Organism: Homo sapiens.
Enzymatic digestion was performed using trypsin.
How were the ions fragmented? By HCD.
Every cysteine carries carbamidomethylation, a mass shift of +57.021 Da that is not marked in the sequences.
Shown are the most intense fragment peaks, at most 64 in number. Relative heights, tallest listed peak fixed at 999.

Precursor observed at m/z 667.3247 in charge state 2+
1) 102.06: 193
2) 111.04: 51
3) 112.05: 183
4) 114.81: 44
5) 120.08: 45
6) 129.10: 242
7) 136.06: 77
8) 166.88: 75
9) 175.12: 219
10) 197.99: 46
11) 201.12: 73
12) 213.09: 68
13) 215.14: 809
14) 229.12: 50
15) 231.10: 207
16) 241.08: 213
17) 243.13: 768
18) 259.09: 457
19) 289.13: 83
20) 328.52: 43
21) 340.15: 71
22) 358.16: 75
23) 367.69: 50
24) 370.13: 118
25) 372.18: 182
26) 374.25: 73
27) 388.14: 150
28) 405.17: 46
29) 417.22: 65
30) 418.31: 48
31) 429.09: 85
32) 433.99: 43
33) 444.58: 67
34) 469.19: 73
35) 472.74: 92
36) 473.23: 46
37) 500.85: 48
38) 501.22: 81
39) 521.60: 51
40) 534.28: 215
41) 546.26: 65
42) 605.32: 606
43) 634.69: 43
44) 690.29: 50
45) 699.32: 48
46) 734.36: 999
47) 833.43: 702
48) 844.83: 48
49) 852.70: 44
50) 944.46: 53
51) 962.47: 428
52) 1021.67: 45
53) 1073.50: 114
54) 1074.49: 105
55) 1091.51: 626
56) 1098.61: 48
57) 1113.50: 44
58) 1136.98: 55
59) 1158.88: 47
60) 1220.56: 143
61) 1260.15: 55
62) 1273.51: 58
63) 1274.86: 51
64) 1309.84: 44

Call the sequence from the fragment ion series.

Precursor (2+) at m/z 667.3247: neutral mass 1332.635 Da.

Stepping through the y ions from the C-terminus, beginning from water plus a proton (19.018):
y1 175.12: +156.10 = R
y3 374.25: +199.13 = a gap that could be A + K
y4 534.28: +160.03 = C(+57.02)
y5 605.32: +71.04 = A
y6 734.36: +129.04 = E
y7 833.43: +99.07 = V
y8 962.47: +129.04 = E
y9 1091.51: +129.04 = E
y10 1220.56: +129.05 = E
Gap from the last y ion to MH+: 113.08 = L/I

b ions read from the N-terminal end; the starting point is a proton (1.007):
b2 243.13: +242.12 = a gap that could be E + L/I, or K + N
b3 372.18: +129.05 = E
b4 501.22: +129.04 = E

Reading, N- to C-terminus: LEEEVEAC[gap 199.13]R (unresolved stretches are given as masses). Mass does not tell L from I, so L stands for either.

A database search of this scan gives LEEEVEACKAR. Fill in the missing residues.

- KA: calculated 199.132, observed 199.13
Total: 1332.634 Da calculated, 1332.635 Da from the precursor.

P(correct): 99%
Matched peaks: 734.36 y6 | 215.14 a2 | 243.13 b2 | 833.43 y7 | 1091.51 y9 | 605.32 y5 | 259.09 internal EE | 962.47 y8 | 175.12 y1 | 534.28 y4 | 241.08 internal EE-H2O | 231.10 internal EE-CO | 102.06 imm E | 372.18 b3 | 388.14 internal EEE | 1220.56 y10 | 370.13 internal EEE-H2O | 1073.50 y9-H2O | 1074.49 y9-NH3 | 472.74 y8-H2O++ | 289.13 internal CK | 501.22 b4 | 358.16 internal EEV | 374.25 y3 | 201.12 internal EV-CO | 340.15 internal EEV-H2O | 417.22 y7++ | 546.26 y9++ | 944.46 y8-H2O | 229.12 internal EV | 367.69 y6++ | 473.23 y8-NH3++